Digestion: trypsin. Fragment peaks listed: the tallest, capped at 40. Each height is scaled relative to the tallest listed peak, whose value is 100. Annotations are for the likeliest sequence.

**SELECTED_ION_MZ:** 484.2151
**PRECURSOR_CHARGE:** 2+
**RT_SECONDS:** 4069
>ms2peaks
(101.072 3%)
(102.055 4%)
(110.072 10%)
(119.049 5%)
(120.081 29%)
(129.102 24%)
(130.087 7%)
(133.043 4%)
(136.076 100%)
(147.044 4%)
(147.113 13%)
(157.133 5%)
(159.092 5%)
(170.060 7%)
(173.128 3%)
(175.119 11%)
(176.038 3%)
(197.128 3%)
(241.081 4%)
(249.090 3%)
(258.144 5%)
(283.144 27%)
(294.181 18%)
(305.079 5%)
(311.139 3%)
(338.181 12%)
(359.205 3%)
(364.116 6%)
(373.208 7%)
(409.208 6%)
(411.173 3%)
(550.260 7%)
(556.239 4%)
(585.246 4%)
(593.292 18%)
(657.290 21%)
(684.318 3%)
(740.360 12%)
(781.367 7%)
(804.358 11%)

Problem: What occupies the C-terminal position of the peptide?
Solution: Lysine (K).

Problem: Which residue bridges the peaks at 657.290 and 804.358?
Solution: The residue matching the gap of 147.068 is phenylalanine (F), residue mass 147.068.

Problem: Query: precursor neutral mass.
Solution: 966.416 Da, i.e. (m/z − 1.00728) × 2.

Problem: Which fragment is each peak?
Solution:
147.113	y1 +K
294.181	y2 +F
409.208	y3 +D
556.239	y4 +M(ox)
657.290	y5 +T
804.358	y6 +F
311.139	b2 +YF
129.102	y1-H2O
130.087	y1-NH3
593.292	y5-CH4SO
740.360	y6-CH4SO
283.144	a2
249.090	internal TM(ox)
364.116	internal TM(ox)D
120.081	immonium F
136.076	immonium Y

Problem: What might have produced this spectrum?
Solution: YFTM(ox)DFK
Match confidence: 99%